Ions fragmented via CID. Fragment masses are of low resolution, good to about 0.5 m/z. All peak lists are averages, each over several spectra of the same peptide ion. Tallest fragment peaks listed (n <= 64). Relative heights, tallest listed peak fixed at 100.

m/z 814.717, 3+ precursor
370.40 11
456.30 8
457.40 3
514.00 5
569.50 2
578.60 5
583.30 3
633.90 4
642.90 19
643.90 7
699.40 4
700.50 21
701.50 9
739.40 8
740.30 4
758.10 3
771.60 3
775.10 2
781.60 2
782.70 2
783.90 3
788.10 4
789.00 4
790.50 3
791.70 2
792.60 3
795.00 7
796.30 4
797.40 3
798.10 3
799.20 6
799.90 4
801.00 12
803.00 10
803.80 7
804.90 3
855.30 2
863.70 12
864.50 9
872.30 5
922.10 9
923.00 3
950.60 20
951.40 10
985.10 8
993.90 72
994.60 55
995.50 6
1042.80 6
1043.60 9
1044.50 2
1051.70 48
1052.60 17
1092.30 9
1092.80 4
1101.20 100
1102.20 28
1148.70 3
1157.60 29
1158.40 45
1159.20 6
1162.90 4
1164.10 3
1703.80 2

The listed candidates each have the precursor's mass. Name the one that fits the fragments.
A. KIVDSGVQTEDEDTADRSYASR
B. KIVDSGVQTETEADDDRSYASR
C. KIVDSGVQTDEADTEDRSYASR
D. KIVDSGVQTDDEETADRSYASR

D, peptide KIVDSGVQTDDEETADRSYASR. A count of matched b and y ions gives 16 for A, 19 for B, 17 for C and 22 for D.

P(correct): 0.99
Fragment annotation: 370.40: y6++, 456.30: b4, 457.40: b4 isotope, 642.90: y11++, 699.40: b7, 700.50: y12++, 739.40: y6, 740.30: y6 isotope, 758.10: y13++, 795.00: b15++, 863.70: y15-H2O++ or y15-NH3++, 872.30: y15++, 922.10: y16++, 950.60: y17++, 993.90: y18++, 1043.60: b10, 1044.50: b10 isotope, 1051.70: y19++, 1092.30: y20-H2O++ or y20-NH3++, 1101.20: y20++, 1157.60: y21++, 1158.40: b11, 1703.80: b16